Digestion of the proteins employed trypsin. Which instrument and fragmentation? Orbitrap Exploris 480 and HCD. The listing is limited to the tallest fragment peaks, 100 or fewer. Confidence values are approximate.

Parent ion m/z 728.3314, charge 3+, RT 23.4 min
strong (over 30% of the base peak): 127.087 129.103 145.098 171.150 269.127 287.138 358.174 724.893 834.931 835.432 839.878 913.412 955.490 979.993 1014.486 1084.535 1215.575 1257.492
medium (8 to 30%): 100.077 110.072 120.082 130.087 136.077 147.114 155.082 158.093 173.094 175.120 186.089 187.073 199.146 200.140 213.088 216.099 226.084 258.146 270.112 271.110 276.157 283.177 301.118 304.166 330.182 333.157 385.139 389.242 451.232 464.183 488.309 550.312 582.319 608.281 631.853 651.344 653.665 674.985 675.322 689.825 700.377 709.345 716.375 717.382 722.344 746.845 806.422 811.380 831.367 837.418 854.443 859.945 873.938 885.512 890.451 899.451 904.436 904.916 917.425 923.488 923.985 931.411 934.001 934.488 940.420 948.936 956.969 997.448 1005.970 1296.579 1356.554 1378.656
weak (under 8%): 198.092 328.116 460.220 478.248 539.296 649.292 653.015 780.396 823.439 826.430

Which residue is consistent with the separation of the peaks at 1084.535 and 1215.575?
Difference 131.040, in line with methionine (M) (residue mass 131.040).

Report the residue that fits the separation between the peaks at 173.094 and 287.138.
A gap of 114.044 fits asparagine (N), residue mass 114.043.

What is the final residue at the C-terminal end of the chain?
Residue: lysine (K).

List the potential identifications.
ATNAFGENYMETHNDVLEK (prob. 0.99)

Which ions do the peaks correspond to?
* 147.114 = y1+
* 276.157 = y2+
* 389.242 = y3+
* 488.309 = y4+
* 717.382 = y6+
* 854.443 = y7+
* 955.490 = y8+
* 478.248 = y8++
* 1084.535 = y9+
* 1215.575 = y10+
* 689.825 = y11++
* 746.845 = y12++
* 839.878 = y14++
* 913.412 = y15++
* 948.936 = y16++
* 173.094 = b2+
* 287.138 = b3+
* 358.174 = b4+
* 129.103 = y1-H2O+
* 130.087 = y1-NH3+
* 258.146 = y2-H2O+
* 837.418 = y7-NH3+
* 831.367 = y14-NH3++
* 940.420 = y16-NH3++
* 997.448 = y17-NH3++
* 155.082 = b2-H2O+
* 269.127 = b3-H2O+
* 270.112 = b3-NH3+
* 145.098 = a2+
* 330.182 = a4+
* 158.093 = int NA-CO
* 186.089 = int NA
* 187.073 = int GE
* 216.099 = int TN
* 301.118 = int GEN
* 333.157 = int NAF
* 464.183 = int GENY
* 110.072 = imm(H)
* 120.082 = imm(F)
* 136.077 = imm(Y)

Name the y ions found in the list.
y1, y2, y3, y4, y6, y7, y8, y9, y10, y11, y12, y14, y15 and y16.

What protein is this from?
Adenylyl-sulfate reductase (DEACI_0465, A0A8S0XAH9), residues 267 to 285.